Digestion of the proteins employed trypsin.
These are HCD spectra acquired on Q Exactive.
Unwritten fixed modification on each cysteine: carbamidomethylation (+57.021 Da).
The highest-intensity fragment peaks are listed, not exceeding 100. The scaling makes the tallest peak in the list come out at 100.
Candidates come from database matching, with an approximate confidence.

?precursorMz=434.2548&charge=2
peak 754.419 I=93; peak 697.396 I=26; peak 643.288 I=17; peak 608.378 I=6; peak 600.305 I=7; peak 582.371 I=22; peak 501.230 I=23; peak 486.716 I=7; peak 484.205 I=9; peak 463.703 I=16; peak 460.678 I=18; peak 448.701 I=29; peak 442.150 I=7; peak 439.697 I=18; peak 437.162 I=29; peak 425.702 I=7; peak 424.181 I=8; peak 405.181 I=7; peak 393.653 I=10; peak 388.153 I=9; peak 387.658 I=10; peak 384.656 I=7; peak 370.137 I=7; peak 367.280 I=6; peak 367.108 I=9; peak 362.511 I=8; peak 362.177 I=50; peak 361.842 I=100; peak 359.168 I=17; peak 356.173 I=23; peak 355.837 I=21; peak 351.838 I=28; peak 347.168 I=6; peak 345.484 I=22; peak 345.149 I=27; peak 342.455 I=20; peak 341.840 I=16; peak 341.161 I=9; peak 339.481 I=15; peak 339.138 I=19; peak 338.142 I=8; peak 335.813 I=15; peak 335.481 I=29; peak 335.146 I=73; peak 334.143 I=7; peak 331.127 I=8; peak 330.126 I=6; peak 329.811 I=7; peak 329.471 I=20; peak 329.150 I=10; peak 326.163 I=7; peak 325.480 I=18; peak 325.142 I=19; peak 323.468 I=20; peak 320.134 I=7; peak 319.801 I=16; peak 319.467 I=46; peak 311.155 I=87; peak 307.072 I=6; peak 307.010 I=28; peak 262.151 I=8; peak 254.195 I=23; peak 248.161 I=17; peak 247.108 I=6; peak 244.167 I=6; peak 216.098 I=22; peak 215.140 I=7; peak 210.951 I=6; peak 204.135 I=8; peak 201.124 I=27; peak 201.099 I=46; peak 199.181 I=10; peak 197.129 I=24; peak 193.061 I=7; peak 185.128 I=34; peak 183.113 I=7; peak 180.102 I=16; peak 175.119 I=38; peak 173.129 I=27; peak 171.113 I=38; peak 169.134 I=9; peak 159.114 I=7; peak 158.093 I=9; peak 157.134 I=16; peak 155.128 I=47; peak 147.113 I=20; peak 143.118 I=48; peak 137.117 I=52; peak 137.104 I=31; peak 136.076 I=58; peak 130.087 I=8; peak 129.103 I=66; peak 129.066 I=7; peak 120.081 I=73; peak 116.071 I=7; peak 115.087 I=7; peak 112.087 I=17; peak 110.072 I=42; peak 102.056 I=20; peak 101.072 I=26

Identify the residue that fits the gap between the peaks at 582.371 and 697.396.
The two peaks differ by 115.025; this matches aspartate (D), residue mass 115.027.

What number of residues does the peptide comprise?
8 residues.

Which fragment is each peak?
155.13 is y1 +K[+8.0142], 254.20 is y2 +V, 367.28 is y3 +L, 582.37 is y5 +SQ, 697.40 is y6 +D, 754.42 is y7 +G, 171.11 is b2 +LG, 501.23 is b5 +DSQ, 137.12 is y1-H2O, 484.21 is b5-NH3, 143.12 is a2, 101.07 is imm Q

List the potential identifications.
LGDSQLVK[+8.0142], probability 0.99

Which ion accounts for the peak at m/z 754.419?
m/z 754.419 represents y7, namely the last 7 residues (GDSQLVK), charge 1+.